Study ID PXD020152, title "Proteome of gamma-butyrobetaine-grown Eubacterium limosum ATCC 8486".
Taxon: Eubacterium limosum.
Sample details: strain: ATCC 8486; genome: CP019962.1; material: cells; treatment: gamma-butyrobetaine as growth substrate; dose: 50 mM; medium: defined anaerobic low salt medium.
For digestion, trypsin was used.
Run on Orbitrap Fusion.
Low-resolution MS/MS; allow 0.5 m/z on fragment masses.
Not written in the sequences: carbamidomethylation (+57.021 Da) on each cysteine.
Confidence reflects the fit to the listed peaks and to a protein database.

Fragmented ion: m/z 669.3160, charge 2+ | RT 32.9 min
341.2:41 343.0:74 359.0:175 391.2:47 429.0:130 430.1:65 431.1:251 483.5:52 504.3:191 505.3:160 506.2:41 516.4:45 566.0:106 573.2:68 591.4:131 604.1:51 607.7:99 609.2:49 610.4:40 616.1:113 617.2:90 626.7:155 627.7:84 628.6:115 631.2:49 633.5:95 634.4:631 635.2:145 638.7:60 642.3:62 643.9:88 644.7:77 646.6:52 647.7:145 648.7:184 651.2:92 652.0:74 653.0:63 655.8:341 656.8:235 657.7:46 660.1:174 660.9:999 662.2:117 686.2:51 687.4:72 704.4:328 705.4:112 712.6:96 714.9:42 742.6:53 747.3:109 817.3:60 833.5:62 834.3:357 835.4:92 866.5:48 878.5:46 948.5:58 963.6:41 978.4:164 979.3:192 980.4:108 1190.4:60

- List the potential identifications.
  FNEISIEDGNSL, probability 99%

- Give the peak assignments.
  634.4 [y_6], 834.3 [y_8], 704.4 [b_6], 504.3 [b_4], 635.2 [y_6 13C], 591.4 [b_5], 705.4 [b_6 13C], 747.3 [y_7], 835.4 [y_8 13C], 687.4 [b_6-NH3], 573.2 [b_5-H2O], 833.5 [b_7], 817.3 [y_8-NH3], 948.5 [b_8], 686.2 [b_6-H2O], 391.2 [b_3]

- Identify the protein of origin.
  ATP-binding cassette domain-containing protein (PTZ04_09440, A0ABT5UNF9), residues 254 to 265 (other genes whose proteins hold it: 2).

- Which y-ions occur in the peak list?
  y6, y7 and y8.

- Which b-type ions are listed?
  b3, b4, b5, b6, b7 and b8.